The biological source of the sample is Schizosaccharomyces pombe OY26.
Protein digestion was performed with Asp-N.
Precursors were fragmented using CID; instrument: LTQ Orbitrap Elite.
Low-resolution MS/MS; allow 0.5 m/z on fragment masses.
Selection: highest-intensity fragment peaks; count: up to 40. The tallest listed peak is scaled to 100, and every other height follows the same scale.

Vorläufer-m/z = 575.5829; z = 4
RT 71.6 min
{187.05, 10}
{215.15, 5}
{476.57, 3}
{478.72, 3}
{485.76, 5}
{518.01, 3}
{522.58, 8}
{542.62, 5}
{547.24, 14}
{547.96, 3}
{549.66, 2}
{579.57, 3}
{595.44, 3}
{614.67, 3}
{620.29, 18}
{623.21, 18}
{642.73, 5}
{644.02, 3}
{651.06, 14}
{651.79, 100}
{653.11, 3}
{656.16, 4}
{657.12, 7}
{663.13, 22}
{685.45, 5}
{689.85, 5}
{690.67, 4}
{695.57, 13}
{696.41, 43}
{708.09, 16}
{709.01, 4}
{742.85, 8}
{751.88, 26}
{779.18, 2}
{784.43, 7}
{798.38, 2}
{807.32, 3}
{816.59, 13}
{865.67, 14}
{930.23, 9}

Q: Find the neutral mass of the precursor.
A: 2298.302 Da, obtained as 4 × (m/z − 1.00728).

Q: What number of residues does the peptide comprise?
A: Its length is 22 residues.

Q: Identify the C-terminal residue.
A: L/I (leucine or isoleucine).

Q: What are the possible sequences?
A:
* DVVKKVESLGSNSGATRARIVI, confident, 99%

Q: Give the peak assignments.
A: [(187.05, "a2"), (215.15, "b2"), (579.57, "y11^2"), (623.21, "y12^2"), (651.79, "y13^2"), (663.13, "y19^3 or b13-18^2"), (708.09, "y14^2"), (742.85, "y15-18^2 or y15-17^2"), (751.88, "y15^2"), (798.38, "b7"), (865.67, "y17^2")]

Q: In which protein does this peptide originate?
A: Peptidyl-prolyl cis-trans isomerase (ppi1, P18253), residues 135 to 156.